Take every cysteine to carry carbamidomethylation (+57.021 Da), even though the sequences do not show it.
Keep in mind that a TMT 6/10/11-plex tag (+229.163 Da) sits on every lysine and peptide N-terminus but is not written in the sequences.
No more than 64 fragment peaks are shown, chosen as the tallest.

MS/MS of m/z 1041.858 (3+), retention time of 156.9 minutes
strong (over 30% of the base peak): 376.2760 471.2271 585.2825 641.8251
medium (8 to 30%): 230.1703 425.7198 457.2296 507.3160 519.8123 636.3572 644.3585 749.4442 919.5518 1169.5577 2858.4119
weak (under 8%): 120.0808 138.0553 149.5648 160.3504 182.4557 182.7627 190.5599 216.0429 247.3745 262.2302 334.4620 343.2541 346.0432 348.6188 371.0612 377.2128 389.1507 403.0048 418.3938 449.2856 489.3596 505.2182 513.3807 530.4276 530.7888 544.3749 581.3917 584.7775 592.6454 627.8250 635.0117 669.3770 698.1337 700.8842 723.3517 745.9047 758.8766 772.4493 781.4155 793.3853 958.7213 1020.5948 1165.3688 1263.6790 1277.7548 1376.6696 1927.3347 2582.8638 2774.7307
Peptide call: TAANGHCIDIYACALDQTGLLEMK
Conf.: confident
Runners-up: none
Mods: only the fixed ones
Formula: C128[13C]8H221N33[15N]2O42S3
Monoisotopic mass: 3122.5605 Da
Bonds covered: 14 of 23
Organism: Homo sapiens
Observed mass: 3122.552 Da
Identified fragments:
  230.1703 whole tag
  376.2760 y1
  389.1507 CID internal
  471.2271 b7^2
  507.3160 y2
  585.2825 b9^2
  636.3572 y3
  641.8251 b10^2
  644.3585 b5
  723.3517 b11^2
  749.4442 y4
  758.8766 b12^2
  781.4155 b6
  919.5518 y6
  1020.5948 y7
  1169.5577 b9
  1263.6790 y9

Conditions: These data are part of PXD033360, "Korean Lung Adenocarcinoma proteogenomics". Derived from Homo sapiens. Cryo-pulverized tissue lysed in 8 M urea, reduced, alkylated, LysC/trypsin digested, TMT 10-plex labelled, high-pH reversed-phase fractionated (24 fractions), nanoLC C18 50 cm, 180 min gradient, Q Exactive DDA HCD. The digest was prepared with trypsin. Recorded with HCD fragmentation (instrument: Q Exactive).